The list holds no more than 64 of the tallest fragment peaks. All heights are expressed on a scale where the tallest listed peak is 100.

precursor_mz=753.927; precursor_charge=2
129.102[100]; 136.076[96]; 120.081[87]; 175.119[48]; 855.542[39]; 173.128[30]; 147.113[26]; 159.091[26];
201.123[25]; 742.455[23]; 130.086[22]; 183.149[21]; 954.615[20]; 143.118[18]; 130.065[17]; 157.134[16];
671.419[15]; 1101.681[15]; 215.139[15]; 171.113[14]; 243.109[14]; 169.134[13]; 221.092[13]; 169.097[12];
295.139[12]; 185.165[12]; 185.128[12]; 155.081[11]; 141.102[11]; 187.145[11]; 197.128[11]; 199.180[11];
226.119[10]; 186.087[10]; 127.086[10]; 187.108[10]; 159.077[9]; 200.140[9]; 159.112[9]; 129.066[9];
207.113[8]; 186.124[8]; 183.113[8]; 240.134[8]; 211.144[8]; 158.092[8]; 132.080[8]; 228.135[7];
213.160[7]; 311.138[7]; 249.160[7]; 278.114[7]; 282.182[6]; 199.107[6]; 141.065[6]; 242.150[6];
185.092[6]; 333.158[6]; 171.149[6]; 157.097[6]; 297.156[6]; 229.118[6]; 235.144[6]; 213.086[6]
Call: YGGQFVLAGNIIVR - 50% / YGGQFVLAGNILVR - 50%
Ions assigned (first sequence):
imm. Y 136.076
imm. F 120.081
y1 175.119
y8 855.542
y7 742.455
y9 954.615
y6 671.419
y10 1101.681
internal-GGQ 243.109
b2 221.092
y1-17 158.092
b3 278.114
internal-LAG 242.150
internal-GQF 333.158

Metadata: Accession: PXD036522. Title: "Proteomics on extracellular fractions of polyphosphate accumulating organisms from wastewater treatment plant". An enrichment culture of polyphosphate accumulating organisms (dominated by Ca. Accumulibacter and Dechloromonas) was grown in an anaerobic-aerobic sequencing batch reactor simulating enhanced biological phosphate removal. The carbon source was switched to uniformly 13C-labelled acetate for 32 cycles (8 days), and biomass was sampled at the end of aerobic phases to follow 13C incorporation into extracellular polymeric substance proteins and estimate protein turnover. Recorded for this sample: organism: polyphosphate accumulating organism enrichment (Ca. Accumulibacter, Dechloromonas); material: extracellular polymeric substances of enrichment biomass; treatment: 13C-acetate labelling; medium: mineral medium with acetate and yeast extract; setting: anaerobic-aerobic sequencing batch reactor, end of aerobic phase; extract: alkaline EPS extraction (0.1 M NaOH, 80 °C). Proteolysis: trypsin. How were the spectra acquired? On Q Exactive, using HCD.